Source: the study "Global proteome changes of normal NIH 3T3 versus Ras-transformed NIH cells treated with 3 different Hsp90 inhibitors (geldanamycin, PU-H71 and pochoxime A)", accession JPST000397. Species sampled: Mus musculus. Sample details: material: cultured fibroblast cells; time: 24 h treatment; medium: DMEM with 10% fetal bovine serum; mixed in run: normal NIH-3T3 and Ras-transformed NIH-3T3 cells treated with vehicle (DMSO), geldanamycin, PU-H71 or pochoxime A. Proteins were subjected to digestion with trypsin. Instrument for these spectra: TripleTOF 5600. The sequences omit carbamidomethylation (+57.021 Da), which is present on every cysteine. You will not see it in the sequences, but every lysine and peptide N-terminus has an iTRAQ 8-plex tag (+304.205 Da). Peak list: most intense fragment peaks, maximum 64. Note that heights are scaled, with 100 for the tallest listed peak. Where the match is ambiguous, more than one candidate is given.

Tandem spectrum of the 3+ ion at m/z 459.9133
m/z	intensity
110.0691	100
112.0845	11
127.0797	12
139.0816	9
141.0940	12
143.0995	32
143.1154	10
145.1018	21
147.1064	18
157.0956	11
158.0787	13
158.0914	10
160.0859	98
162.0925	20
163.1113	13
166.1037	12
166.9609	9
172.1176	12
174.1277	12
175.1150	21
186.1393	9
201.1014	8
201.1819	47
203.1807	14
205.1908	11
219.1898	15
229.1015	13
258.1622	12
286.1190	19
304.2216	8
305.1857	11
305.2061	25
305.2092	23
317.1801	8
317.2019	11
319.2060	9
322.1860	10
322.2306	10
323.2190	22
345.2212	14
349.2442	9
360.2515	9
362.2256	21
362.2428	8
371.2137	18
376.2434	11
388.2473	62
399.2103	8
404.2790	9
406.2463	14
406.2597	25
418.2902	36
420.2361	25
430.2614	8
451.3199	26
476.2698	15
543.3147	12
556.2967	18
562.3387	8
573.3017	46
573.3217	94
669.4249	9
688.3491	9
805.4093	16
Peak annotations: 345.2212: y3 +GIR, 476.2698: y4 +M, 573.3217: y5 +P, 688.3491: y6 +D, 406.2597: b1 +T, 543.3147: b2 +H, 805.4093: b4 +FD, 158.0914: y1-NH3, 556.2967: y5-NH3, 286.1190: int. PMG, 110.0691: imm. H
Peptide: THFDPMGIR, 99%
Modified residues: only the fixed ones
Chemical formula: C54[13C]7H96N17[15N]O16S
Theoretical neutral mass: 1376.7178 Da
Bonds covered: 6 of 8
Protein: tRNA (guanine(27)-N(2))-dimethyltransferase (Trmt1l, A2RSY6)
Position in protein: 663-671
Measured neutral mass: 1376.718 Da